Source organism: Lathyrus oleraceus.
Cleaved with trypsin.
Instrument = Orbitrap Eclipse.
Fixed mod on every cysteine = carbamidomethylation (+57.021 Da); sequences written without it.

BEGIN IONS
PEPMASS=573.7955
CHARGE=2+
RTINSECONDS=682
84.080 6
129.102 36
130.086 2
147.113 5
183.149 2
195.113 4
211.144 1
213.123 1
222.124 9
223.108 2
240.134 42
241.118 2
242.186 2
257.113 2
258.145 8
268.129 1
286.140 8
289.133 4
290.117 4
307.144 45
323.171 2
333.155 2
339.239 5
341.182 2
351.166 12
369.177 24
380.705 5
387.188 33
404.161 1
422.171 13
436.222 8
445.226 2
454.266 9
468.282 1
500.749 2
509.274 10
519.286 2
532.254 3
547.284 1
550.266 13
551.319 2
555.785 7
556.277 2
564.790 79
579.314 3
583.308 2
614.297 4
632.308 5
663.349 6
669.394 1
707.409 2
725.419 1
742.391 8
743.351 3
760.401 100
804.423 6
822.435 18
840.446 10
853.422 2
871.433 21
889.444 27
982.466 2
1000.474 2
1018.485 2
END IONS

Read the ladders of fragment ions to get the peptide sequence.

Precursor neutral mass is 1145.576 Da (m/z 573.7955, charge state 2+).

y series, read from the C-terminus, starting from water plus a proton (19.018):
y1 147.113: +128.095 = K
y2 307.144: +160.031 = C(+57.02)
y3 422.171: +115.027 = D
y4 550.266: +128.095 = K
y5 663.349: +113.083 = L/I
y6 760.401: +97.052 = P
y7 889.444: +129.043 = E
MH+ - last y ion: 257.14 = a gap that fits E + K, or R + T (order open)

b ions in order from the N-terminus, measured from a proton (1.007):
b2 258.145: +257.138 = a gap that fits E + K, or R + T (order open)
b3 387.188: +129.043 = E
b ion 725.419: +338.231 = an unread stretch
b ion 840.446: +115.027 = D
b ion 1000.474: +160.028 = C(+57.02)
Subtract the last b ion from the whole peptide (MH+, less water): 128.10 = K

What the steps support is (257.138 Da)EPLKDCK; they leave the rest open. Each L may be isoleucine.

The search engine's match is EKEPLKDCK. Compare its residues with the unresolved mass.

257.138 Da is EK, whose residues add up to 257.138.
The whole peptide comes to 1145.575 Da, against 1145.576 measured.

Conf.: confident, 99%
Peak assignments:
84.080 → immonium K-NH3
129.102 → y1-H2O
130.086 → y1-NH3
147.113 → y1
183.149 → int(PL-CO)
211.144 → int(PL)
240.134 → b2-H2O
241.118 → b2-NH3
242.186 → int(LK)
258.145 → b2
289.133 → y2-H2O
290.117 → y2-NH3
307.144 → y2
323.171 → y5-H2O++
339.239 → int(PLK)
369.177 → b3-H2O
380.705 → y6++
387.188 → b3
404.161 → y3-H2O
422.171 → y3
436.222 → y7-H2O++
445.226 → y7++
454.266 → int(PLKD)
468.282 → int(KEPL)
509.274 → y8++
532.254 → y4-H2O
550.266 → y4
564.790 → parent-H2O++
579.314 → b5-H2O
614.297 → int(PLKDC)
663.349 → y5
707.409 → b6-H2O
725.419 → b6
742.391 → y6-H2O
760.401 → y6
822.435 → b7-H2O
840.446 → b7
871.433 → y7-H2O
889.444 → y7
982.466 → b8-H2O
1000.474 → b8